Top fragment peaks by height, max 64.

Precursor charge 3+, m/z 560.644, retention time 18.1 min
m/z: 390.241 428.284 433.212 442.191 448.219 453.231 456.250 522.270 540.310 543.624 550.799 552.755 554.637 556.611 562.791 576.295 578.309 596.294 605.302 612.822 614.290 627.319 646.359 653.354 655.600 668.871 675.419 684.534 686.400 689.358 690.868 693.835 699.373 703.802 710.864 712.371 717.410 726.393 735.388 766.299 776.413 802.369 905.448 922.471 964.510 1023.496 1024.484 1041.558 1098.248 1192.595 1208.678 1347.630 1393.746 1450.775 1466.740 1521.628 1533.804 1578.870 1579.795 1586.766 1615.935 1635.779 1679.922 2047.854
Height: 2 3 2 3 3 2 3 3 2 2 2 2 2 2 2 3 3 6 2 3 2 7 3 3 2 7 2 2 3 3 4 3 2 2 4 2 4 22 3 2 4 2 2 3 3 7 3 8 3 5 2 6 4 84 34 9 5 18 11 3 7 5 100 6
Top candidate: TKGGQQVDRGPQPALK
Probability: 0.99
Calculated monoisotopic mass: 1678.9115 Da; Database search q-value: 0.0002; Precursor neutral mass: 1678.910 Da; Residues the ladder does not order: Q6-V7, D8-P11, P13-A14
Marked peaks:
mz,ion
428.284,y4
554.637,precursor-H2O^3+
562.791,b11^2+
668.871,y12^2+
699.373,b7
710.864,b14^2+
964.510,y9-NH3
1208.678,y11
1393.746,y13
1450.775,y14
1533.804,b15
1578.870,y15

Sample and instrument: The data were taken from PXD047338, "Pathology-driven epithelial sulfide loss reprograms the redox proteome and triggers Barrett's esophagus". The sample is from Homo sapiens. Recorded for this sample: material: esophageal biopsy. Peptides were generated by digestion with trypsin. Tandem mass spectra were obtained on timsTOF Pro 2.